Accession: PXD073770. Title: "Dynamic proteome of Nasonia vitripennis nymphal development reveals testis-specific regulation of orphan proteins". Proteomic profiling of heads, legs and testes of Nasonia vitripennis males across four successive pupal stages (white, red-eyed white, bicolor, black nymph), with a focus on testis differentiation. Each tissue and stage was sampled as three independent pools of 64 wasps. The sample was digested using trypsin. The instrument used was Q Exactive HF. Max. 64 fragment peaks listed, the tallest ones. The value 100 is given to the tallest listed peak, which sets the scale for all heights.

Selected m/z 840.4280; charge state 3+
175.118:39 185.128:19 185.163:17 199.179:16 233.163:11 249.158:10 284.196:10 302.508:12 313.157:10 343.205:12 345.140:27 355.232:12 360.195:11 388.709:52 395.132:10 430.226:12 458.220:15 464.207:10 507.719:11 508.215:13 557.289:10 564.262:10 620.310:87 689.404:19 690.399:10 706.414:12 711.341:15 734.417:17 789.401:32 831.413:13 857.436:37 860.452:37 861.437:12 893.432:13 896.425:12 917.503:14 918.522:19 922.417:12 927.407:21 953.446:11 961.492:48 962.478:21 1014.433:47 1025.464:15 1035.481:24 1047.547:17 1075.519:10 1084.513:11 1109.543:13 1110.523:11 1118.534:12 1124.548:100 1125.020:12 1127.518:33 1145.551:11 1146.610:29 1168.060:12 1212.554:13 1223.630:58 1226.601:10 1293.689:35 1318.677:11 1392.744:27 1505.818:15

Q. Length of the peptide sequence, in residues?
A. 22 residues long.

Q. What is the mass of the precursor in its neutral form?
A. Result 2518.262 Da; calc: (m/z − 1.00728) × 3.

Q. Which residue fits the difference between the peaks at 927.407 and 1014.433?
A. Spacing 87.026 -> serine (S), residue mass 87.032.

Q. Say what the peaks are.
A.
- 175.118: y1 +R
- 360.195: y3 +GQ
- 620.310: y5 +PY
- 388.709: y6 2+ +R
- 927.407: y7 +C[Trioxidation]
- 464.207: y7 2+
- 1014.433: y8 +S
- 507.719: y8 2+
- 1127.518: y9 +I
- 564.262: y9 2+
- 1226.601: y10 +V
- 893.432: y15 2+
- 1118.534: y19 2+
- 1168.060: y20 2+ +V
- 185.128: b2 +AI
- 284.196: b3 +V
- 355.232: b4 +A
- 734.417: b7 +IEH
- 1047.547: b10 +PSE
- 1146.610: b11 +V
- 1293.689: b12 +F
- 1392.744: b13 +V
- 1505.818: b14 +I
- 953.446: y16-NH3 2+
- 1109.543: y19-H2O 2+
- 395.132: int(SC[Trioxidation]R)
- 508.215: int(ISC[Trioxidation]R)

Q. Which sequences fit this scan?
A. AIVAIEHPSEVFVISC[Trioxidation]RPYGQR
Confidence: probable
Could also be: none close

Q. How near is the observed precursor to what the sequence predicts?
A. The calculated m/z comes out at 840.4286, for an error of -0.7 ppm.

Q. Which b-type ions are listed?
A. b2, b3, b4, b7, b10, b11, b12, b13 and b14.

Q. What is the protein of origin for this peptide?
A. Small ribosomal subunit protein uS2 (100116902, A0A7M7H7K0), residues 66 to 87.